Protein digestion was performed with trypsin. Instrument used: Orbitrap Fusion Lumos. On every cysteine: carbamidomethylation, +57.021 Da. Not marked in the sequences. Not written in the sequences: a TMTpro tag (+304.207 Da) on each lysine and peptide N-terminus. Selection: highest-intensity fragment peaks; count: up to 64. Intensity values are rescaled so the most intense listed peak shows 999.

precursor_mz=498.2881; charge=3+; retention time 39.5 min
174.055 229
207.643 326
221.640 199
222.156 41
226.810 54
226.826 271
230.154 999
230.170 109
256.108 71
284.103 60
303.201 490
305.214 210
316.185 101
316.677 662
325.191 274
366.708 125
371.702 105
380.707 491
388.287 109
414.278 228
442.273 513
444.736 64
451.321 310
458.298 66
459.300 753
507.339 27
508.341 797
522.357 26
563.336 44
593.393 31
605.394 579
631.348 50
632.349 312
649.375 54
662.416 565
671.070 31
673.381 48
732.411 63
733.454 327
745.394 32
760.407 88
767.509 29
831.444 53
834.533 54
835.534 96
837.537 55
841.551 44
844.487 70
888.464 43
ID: HW[+3.9949]QAGPGK (prob. 90%)
Modified residues: oxidation to kynurenine on W2; Intensity explained: 59%; Backbone bonds with an ion: 7 of 7; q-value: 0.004; Neutral mass: 1491.842 Da; Residues the ladder does not order: none
Interpreted peaks: 221.640 [b1++], 303.201 [y3++], 305.214 [cleaved tag], 316.677 [b2++], 371.702 [b3-H2O++], 380.707 [b3++], 414.278 [a1], 442.273 [b1], 444.736 [b5++], 451.321 [y1], 508.341 [y2], 605.394 [y3], 632.349 [b2], 662.416 [y4], 732.411 [a3], 733.454 [y5], 760.407 [b3], 831.444 [b4], 844.487 [y6-NH3], 888.464 [b5]